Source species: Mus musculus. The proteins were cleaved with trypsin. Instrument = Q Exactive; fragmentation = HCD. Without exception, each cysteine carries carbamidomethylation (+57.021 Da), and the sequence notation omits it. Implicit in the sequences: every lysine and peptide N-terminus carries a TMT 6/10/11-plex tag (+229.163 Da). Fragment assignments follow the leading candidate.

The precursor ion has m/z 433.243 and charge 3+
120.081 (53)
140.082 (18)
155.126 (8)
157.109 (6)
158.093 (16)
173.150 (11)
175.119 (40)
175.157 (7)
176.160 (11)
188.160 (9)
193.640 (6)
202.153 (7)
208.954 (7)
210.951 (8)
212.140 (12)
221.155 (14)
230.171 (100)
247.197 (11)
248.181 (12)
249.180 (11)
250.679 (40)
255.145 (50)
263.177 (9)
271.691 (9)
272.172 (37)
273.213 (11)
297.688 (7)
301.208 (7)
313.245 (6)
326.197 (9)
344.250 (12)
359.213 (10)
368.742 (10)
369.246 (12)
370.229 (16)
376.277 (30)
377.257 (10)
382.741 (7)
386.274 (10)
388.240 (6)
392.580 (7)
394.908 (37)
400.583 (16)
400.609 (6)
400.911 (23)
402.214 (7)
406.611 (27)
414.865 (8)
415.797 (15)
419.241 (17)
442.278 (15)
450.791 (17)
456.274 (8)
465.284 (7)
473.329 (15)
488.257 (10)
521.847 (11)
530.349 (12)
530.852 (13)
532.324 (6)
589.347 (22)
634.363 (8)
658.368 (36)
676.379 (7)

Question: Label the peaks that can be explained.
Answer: 175.12 [y1]; 272.17 [y2]; 419.24 [y3]; 532.32 [y4]; 589.35 [y5]; 386.27 [b1]; 193.64 [b1^2]; 271.69 [b2^2]; 157.11 [y1-H2O]; 158.09 [y1-NH3]; 255.15 [y2-NH3]; 402.21 [y3-NH3]; 658.37 [y6-H3PO4]; 263.18 [b2-NH3^2]; 400.58 [prec-H3PO4^3]; 120.08 [imm(F)]; 230.17 [cleaved tag]

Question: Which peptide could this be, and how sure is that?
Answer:
1. RRS[+79.9663]GLFPR	99%